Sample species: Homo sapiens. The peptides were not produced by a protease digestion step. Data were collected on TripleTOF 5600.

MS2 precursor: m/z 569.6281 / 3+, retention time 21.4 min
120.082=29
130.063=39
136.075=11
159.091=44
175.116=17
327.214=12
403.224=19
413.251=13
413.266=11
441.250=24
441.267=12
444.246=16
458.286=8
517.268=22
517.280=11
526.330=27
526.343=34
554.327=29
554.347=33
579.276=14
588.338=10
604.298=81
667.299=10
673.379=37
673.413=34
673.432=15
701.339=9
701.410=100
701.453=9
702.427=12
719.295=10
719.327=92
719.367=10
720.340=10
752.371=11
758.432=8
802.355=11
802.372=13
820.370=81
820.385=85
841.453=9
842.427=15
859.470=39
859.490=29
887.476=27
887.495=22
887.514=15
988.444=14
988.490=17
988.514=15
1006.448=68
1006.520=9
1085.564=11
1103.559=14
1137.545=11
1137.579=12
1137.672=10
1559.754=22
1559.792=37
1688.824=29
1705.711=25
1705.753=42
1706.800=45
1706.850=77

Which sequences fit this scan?
LGRNIFWTDSNLDR (confidence 0.99)

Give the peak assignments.
120.082 [imm. F], 159.091 [imm. W], 175.116 [y1], 327.214 [b3], 403.224 [y3], 441.250 [b4], 444.246 [b7^2], 517.268 [y4], 526.343 [a5], 554.347 [b5], 604.298 [y5], 673.413 [a6], 701.410 [b6], 719.327 [y6], 802.372 [y7-H2O], 820.385 [y7], 859.490 [a7], 887.495 [b7], 988.444 [y8-H2O], 988.514 [b8], 1006.448 [y8], 1085.564 [b9-H2O], 1103.559 [b9], 1706.850 [precursor]